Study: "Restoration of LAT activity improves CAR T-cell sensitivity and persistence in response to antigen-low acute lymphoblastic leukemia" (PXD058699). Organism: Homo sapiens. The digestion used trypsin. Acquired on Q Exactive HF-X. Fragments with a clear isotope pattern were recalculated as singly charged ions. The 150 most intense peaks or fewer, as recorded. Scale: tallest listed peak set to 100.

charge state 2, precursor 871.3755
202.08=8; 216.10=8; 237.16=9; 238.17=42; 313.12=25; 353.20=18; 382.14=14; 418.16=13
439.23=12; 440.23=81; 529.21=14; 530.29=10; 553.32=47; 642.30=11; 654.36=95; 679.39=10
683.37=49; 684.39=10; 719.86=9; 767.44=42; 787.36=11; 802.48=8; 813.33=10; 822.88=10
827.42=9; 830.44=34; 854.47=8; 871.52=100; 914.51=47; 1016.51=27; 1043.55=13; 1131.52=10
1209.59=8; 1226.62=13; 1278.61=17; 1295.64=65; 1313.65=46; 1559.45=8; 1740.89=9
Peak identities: y2 at 238.17, y3 at 353.20, y4 at 440.23, y5 at 553.32, y6 at 654.36, y7 at 767.44, y8 at 914.51, y9 at 1043.55, b4 at 418.16, y11-H3PO4 at 1226.62, y12-H3PO4 at 1313.65, b3-H2O at 313.12, SQ internal at 216.10
Hits:
* DSQSS[+79.9663]NEFLTISDSK[+4.0251] | 98%
Monoisotopic mass: 1740.7393 Da; Cleavages seen: 9 of 14; Source protein: BMP-2-inducible protein kinase (BMP2K, Q9NSY1); Location: 1028-1042; Precursor neutral mass: 1740.736 Da